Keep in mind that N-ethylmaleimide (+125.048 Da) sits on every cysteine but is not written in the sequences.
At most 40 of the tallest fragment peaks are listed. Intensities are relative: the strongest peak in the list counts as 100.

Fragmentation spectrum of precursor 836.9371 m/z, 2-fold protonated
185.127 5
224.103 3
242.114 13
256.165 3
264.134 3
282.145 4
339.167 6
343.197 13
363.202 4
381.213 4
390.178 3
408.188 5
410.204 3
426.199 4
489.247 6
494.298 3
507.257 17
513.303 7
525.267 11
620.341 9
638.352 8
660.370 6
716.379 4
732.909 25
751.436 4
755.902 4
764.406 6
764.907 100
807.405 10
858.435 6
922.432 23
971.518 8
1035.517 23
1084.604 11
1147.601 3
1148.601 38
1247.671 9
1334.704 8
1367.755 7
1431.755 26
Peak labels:
185.127: y1
224.103: b3-H2O
242.114: b3
256.165: y2
264.134: internal PPS-H2O
282.145: internal PPS
339.167: b4
343.197: y3
381.213: internal PPSV
408.188: b5-H2O
426.199: b5
494.298: internal PPSVL
507.257: b6-H2O
513.303: y5
525.267: b6
620.341: b7-H2O
638.352: b7
660.370: y6
716.379: y13++
732.909: y14-CH4SO++
751.436: b8
755.902: y14-H2O++
764.907: y14++
807.405: y7
858.435: y8-CH4SO
922.432: y8
971.518: y9-CH4SO
1035.517: y9
1084.604: y10-CH4SO
1148.601: y10
1247.671: y11
1334.704: y12
1367.755: y13-CH4SO
1431.755: y13
Suggested sequence: SGPPSVLIDM(+15.99)FGISAR(+10.01) [99%]
Chemical formula: C67[13C]6H119N15[15N]4O23S
Monoisotopic mass: 1671.8530 Da
Precursor error: +4.0 ppm
Cleavages seen: 13 of 15
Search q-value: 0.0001
Protein's organism: Drosophila melanogaster
Measured neutral mass: 1671.860 Da
Order not fixed by the main ion series: S1-G2, G12-I13

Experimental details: Sampled organism(s): Drosophila melanogaster. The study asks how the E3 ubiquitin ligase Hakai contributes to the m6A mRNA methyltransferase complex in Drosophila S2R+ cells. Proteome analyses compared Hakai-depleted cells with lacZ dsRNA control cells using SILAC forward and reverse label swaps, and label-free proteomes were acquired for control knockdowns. The sample was digested using trypsin. Data were collected with HCD fragmentation on Q Exactive Plus.